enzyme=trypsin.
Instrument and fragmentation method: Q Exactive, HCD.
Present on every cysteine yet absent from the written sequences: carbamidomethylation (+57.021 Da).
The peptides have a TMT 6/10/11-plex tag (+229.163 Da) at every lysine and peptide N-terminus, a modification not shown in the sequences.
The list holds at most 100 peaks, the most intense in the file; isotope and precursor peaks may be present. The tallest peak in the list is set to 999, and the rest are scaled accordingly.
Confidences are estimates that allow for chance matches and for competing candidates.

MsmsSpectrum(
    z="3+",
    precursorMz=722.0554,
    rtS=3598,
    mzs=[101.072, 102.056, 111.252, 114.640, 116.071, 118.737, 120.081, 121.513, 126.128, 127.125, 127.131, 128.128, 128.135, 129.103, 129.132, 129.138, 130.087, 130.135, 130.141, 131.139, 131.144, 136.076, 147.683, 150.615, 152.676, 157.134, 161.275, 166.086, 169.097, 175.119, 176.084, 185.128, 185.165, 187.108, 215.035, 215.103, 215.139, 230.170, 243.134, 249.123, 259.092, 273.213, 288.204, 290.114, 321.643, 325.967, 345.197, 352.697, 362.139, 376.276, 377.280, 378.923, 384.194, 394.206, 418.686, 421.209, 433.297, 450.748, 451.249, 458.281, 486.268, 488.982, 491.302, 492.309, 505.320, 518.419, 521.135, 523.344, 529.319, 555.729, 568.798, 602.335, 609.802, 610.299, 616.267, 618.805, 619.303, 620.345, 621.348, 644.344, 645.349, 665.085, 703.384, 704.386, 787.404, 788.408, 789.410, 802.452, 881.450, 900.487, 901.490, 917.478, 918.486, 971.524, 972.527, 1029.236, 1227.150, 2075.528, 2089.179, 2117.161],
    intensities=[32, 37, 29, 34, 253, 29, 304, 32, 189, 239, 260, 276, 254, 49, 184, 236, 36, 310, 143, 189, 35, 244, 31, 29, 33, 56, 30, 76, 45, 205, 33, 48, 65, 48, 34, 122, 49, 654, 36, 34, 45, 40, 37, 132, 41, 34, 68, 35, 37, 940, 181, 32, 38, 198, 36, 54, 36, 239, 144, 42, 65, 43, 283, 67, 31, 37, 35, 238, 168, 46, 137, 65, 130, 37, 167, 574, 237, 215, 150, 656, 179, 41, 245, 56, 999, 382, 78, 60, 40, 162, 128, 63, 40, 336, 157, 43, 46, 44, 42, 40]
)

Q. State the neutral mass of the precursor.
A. (m/z − 1.00728) × 3 = 2163.144 Da.

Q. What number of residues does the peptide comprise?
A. Number of residues: 15.

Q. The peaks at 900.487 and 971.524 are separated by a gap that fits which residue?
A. Peak-to-peak difference 71.037; matches alanine (A), residue mass 71.037.

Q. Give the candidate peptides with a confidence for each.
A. DLADE(+14.02)LALVDVM(+15.99)EDK
Chance of being right: 90%
Competing matches: none

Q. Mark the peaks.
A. b5 (787.404), y1 (376.276), b4 (644.344), cleaved tag (230.170), b5 isotope (788.408), b7 (971.524), reporter (130.135), y2 (491.302), reporter (128.128), reporter (127.131), reporter (128.135), y4-CH4SO (703.384), reporter (127.125), reporter (129.138), y3 (620.345), reporter (126.128), reporter (131.139), reporter (129.132), y1 isotope (377.280), b4 isotope (645.349), b3 (529.319), b6 (900.487), b7 isotope (972.527), y3 isotope (621.348), reporter (130.141), b6 isotope (901.490), internal-VD (215.103), b5 2nd isotope (789.410), b1 (345.197), y2 isotope (492.309), y3-H2O (602.335), y6-CH4SO (917.478), y5-CH4SO (802.452), internal-LA-CO (157.134), y4-CH4SO isotope (704.386), internal-LA (185.128), internal-VD-CO (187.108), internal-DE(+14.02) (259.092), b2 (458.281), y6-CH4SO isotope (918.486), y4(2+) (384.194), E immonium (102.056), internal-DVM(+15.99) (362.139), reporter (131.144)

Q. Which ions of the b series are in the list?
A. b1, b2, b3, b4, b5, b6 and b7.

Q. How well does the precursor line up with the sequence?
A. The error is +2.6 ppm relative to the theoretical m/z of 722.0535.

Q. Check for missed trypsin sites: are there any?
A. No, none.

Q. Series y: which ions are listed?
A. y1, y2, y3 and y4.